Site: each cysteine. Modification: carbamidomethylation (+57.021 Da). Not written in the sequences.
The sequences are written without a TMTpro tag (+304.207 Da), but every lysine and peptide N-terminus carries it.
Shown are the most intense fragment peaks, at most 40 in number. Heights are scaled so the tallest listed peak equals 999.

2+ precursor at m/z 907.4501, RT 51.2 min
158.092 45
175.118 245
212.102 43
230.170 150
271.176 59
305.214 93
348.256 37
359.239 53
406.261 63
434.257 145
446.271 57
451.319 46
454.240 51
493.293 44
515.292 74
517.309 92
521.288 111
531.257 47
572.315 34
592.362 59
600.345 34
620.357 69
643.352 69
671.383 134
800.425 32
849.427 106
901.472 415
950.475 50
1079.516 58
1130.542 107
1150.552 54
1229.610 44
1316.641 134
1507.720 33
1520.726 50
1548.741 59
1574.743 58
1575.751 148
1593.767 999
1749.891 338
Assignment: ESVGGDTEAM(ox)ASALR
P(correct): 99%
Mods: oxidation on M10 | Matched intensity: 51% | Bond coverage: 11 of 14 | Species: Mus musculus | Precursor neutral mass: 1812.886 Da | Residues whose order the peaks leave open: G4-D6, A13-L14
Fragment ions: 158.092 y1-NH3, 175.118 y1, 271.176 y2-NH3, 305.214 tag ion, 359.239 y3, 406.261 a1, 434.257 b1, 446.271 y4, 493.293 a2, 517.309 y5, 521.288 b2, 592.362 a3, 600.345 y6-CH4SO, 620.357 b3, 671.383 y7-CH4SO, 800.425 y8-CH4SO, 849.427 b6, 901.472 y9-CH4SO, 950.475 b7, 1079.516 b8, 1130.542 y12-CH4SO, 1150.552 b9, 1229.610 y13-CH4SO, 1316.641 y14-CH4SO

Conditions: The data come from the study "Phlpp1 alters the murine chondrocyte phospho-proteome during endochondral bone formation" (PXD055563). Sample: Mus musculus. The sample: material: chondrocytes; extract: total protein (unenriched); fraction: 09. The digestion used trypsin. Note that the instrument was Orbitrap Fusion Lumos.